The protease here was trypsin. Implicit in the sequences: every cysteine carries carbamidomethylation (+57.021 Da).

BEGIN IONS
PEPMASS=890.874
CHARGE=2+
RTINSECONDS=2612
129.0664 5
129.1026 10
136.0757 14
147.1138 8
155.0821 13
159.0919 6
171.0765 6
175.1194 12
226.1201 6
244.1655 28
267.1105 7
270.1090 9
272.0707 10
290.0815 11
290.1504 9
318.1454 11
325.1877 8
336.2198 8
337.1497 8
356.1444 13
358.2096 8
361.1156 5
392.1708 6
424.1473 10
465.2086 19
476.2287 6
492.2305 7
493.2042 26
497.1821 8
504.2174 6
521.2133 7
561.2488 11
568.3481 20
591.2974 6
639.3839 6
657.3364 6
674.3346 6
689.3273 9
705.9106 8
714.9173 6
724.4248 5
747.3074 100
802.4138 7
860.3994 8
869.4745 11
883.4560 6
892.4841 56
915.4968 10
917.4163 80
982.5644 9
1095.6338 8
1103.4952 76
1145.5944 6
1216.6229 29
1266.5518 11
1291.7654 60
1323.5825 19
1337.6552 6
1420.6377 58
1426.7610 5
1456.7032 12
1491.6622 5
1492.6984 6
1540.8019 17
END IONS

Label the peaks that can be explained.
{"y6": 747.3074, "y8": 917.4163, "y9": 1103.4952, "y12": 1420.6377, "y11": 1323.5825, "immonium Y": 136.0757, "int PG": 155.0821, "int PEQ(deam)": 356.1444, "y1": 175.1194, "int PGY": 318.1454, "b2": 290.0815, "int PGYWG": 561.2488, "y10": 1266.5518, "b2-H2O": 272.0707, "y7": 860.3994, "b5-H2O": 497.1821, "y4": 521.2133, "immonium W": 159.0919, "int PGYWGL": 674.3346, "int APG": 226.1201, "y3": 392.1708, "y13": 1491.6622, "b3": 361.1156}

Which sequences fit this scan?
ECAPGYWGLPEQ(deam)GCR
Assignment confidence: 99%

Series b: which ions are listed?
b2 and b3.

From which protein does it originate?
Laminin subunit alpha-5 (LAMA5, O15230), residues 2101 to 2115.